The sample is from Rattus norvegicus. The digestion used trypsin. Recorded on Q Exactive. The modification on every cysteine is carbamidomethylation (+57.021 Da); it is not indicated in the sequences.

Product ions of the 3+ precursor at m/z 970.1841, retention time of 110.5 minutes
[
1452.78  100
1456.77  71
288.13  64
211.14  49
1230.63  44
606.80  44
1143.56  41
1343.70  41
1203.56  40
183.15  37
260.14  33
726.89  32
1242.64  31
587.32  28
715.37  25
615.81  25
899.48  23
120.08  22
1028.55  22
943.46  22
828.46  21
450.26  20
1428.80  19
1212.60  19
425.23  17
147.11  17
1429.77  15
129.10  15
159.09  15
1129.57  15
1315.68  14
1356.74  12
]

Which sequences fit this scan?
#1 TWVTLRDEQTILPLVDEALQHTTTK | 0.99

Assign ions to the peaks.
129.10 y1-H2O; 147.11 y1; 159.09 immonium W; 183.15 LP-CO internal; 211.14 LP internal; 260.14 a2; 288.13 b2; 450.26 y4; 587.32 y5; 606.80 b10-H2O++; 615.81 b10++; 715.37 y6; 726.89 y13++; 828.46 y7; 899.48 y8; 1028.55 y9; 1129.57 b9; 1143.56 y10; 1212.60 b10-H2O; 1230.63 b10; 1242.64 y11; 1343.70 b11; 1452.78 y13; 1456.77 b12

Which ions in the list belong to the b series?
b2, b9, b10, b11 and b12.

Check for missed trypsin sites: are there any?
Uncut after R6; total 1.

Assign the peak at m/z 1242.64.
The m/z 1242.64 peak is y11, meaning the last 11 residues (VDEALQHTTTK), charge 1+.

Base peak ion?
m/z 1452.78 is labelled y13, which refers to the last 13 residues (PLVDEALQHTTTK), charge 1+.